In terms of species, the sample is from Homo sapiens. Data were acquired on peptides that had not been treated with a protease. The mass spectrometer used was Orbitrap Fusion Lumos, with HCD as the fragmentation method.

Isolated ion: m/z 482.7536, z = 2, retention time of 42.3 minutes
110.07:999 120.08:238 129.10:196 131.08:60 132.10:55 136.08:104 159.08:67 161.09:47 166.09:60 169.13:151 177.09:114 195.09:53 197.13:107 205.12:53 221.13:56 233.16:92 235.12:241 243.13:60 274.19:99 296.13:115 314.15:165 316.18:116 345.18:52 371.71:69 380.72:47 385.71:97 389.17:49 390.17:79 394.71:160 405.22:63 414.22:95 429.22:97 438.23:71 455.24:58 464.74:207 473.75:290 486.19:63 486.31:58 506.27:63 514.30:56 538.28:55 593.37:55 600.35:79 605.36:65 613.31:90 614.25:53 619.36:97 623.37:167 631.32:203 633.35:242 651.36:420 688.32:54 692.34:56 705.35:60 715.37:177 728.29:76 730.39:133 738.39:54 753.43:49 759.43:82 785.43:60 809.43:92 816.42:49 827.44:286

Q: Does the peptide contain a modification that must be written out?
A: Modifications to report: none.

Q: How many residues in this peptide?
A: Residues: 9.

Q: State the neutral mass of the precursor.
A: A neutral mass of 963.493 Da follows from (m/z − 1.00728) × 2.

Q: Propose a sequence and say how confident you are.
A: HPVFGLHSA
Estimated probability: 0.99

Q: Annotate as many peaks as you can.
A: 110.07 -> H immonium, 120.08 -> F immonium, 159.08 -> y2-H2O, 169.13 -> int(PV-CO), 177.09 -> y2, 197.13 -> int(PV), 235.12 -> b2, 296.13 -> y3-H2O, 314.15 -> y3, 316.18 -> b3-H2O, 385.71 -> b7-H2O++, 394.71 -> b7++, 405.22 -> y8-H2O++, 414.22 -> y8++, 429.22 -> b8-H2O++, 438.23 -> b8++, 473.75 -> prec-H2O++, 514.30 -> int(PVFGL), 538.28 -> b5, 613.31 -> y6-H2O, 623.37 -> a6, 631.32 -> y6, 633.35 -> b6-H2O, 651.36 -> b6, 730.39 -> y7, 809.43 -> y8-H2O, 827.44 -> y8

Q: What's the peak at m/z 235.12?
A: m/z 235.12 is b2: the first 2 residues (HP), charge 1+.

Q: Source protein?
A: Bromodomain adjacent to zinc finger domain protein 2B (BAZ2B, Q9UIF8), residues 74 to 82.

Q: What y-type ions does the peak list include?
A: y2, y3, y6, y7 and y8.